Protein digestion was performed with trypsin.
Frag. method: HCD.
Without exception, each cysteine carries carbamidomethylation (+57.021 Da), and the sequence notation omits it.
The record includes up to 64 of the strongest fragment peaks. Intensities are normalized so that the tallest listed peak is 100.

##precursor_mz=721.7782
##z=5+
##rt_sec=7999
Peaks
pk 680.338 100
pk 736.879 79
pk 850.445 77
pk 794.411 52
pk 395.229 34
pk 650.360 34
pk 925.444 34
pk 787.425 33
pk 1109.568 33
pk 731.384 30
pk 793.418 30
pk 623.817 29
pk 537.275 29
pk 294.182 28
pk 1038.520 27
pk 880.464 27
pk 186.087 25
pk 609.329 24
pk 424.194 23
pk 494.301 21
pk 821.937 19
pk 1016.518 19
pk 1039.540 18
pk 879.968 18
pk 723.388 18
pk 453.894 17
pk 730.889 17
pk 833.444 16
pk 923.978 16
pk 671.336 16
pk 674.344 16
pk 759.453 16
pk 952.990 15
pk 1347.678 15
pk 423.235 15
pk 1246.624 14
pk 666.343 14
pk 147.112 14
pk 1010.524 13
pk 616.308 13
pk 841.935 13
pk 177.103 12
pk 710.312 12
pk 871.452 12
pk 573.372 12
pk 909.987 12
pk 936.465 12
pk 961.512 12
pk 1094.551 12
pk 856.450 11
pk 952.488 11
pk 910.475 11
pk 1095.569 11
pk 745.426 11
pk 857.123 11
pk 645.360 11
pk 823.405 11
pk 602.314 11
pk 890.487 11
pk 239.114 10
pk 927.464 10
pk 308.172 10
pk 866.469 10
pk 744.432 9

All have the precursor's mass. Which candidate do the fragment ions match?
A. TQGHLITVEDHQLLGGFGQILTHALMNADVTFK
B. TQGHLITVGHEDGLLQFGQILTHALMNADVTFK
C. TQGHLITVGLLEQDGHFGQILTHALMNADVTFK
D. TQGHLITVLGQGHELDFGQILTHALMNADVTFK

Answer: A
The b and y ions that match come to 32 for A, 25 for B, 25 for C and 25 for D.

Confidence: almost certain, 99%
Fragment annotation:
147.112	y1
186.087	int(QG)
239.114	int(TH)
294.182	y2
308.172	int(GHL)
395.229	y3
423.235	int(LTHA)
424.194	b4
453.894	b12+++
494.301	y4
537.275	b5
609.329	y5
616.308	b11++
623.817	y11++
650.360	b6
671.336	b12-H2O++
674.344	y12++
680.338	b12++
730.889	y13++
736.879	b13++
787.425	y14++
793.418	b14++
794.411	y7
821.937	b15++
833.444	b8-NH3
841.935	b16-NH3++
850.445	b16++
856.450	b24+++
871.452	y16-NH3++
879.968	y16++
880.464	y16++ M+1
923.978	b17++
925.444	y8
952.488	b18++
952.990	b18++ M+1
961.512	b9-H2O
1010.524	y19++
1016.518	b19++
1038.520	y9
1094.551	b10
1109.568	y10
1246.624	y11
1347.678	y12